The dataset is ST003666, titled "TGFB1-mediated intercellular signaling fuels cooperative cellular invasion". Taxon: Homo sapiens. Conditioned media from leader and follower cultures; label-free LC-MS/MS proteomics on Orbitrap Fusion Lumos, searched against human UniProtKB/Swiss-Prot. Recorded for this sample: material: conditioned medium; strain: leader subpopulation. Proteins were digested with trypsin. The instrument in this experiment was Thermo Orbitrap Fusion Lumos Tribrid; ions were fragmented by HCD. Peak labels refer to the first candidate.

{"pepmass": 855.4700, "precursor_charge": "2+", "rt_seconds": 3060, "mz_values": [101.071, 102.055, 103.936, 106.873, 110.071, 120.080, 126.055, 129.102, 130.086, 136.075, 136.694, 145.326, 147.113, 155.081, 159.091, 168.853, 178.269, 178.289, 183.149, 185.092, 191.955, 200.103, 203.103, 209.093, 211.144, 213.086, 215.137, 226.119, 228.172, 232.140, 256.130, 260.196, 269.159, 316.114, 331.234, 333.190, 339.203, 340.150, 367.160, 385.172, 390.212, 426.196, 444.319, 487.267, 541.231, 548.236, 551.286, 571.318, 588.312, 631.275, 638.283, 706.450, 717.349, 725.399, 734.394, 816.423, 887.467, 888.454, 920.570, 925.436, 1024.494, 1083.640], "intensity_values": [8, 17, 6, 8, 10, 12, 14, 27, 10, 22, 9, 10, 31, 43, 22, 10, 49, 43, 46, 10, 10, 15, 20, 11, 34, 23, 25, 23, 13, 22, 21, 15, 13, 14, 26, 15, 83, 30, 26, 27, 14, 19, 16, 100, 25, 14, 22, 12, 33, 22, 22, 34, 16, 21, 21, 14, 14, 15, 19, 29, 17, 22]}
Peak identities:
147.113,y1 +K
260.196,y2 +L
331.234,y3 +A
444.319,y4 +I
706.450,y6 +YV
920.570,y8 +TI
1083.640,y9 +Y
734.394,y13²⁺
129.102,y1-H2O
130.086,y1-NH3
725.399,y13-H2O²⁺
215.137,a2
102.055,E immonium
136.075,Y immonium
Putative peptide: LEPGTEYTIYVIALK, probability 99%
Chemical formula: C81H128N16O24
Monoisotopic mass: 1708.9287 Da
Bond coverage: 8 of 14
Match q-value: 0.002
Protein: Fibronectin (FN1, P02751)
Residues: 2054-2068
Order not shown by the fragments: L1-E2, P3-E6, T8-I9, Y10-V11